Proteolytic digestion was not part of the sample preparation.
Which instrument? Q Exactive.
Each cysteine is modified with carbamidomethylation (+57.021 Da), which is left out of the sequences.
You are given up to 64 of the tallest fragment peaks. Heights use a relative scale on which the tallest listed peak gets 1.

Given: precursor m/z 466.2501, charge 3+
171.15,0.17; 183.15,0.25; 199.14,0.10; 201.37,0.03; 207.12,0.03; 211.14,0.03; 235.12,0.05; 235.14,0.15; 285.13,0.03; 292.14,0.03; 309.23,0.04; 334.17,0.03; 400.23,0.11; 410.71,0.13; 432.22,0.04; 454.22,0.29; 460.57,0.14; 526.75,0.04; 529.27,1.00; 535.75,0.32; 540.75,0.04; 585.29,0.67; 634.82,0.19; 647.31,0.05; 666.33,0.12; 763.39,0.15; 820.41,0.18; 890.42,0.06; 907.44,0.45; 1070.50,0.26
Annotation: 432.22 is y3 +QRE | 529.27 is y4 +P | 666.33 is y5 +H | 763.39 is y6 +P | 820.41 is y7 +G | 410.71 is y7²⁺ | 907.44 is y8 +S | 454.22 is y8²⁺ | 1070.50 is y9 +Y | 535.75 is y9²⁺ | 585.29 is y10²⁺ +V | 634.82 is y11²⁺ +V | 890.42 is y8-NH3 | 526.75 is y9-H2O²⁺ | 211.14 is b2-NH3 | 309.23 is b3-H2O | 460.57 is precursor-NH3³⁺ | 171.15 is internal VV-CO | 199.14 is internal VV | 207.12 is internal PH-CO | 235.12 is internal PH | 292.14 is internal GPH
Suggested sequence: KVVYSGPHPQRE
Match confidence: 0.99
Close rivals: nothing close
Modifications: none; Calculated mass: 1395.7259 Da; Cleavages seen: 9 of 11; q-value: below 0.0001; Observed mass: 1395.728 Da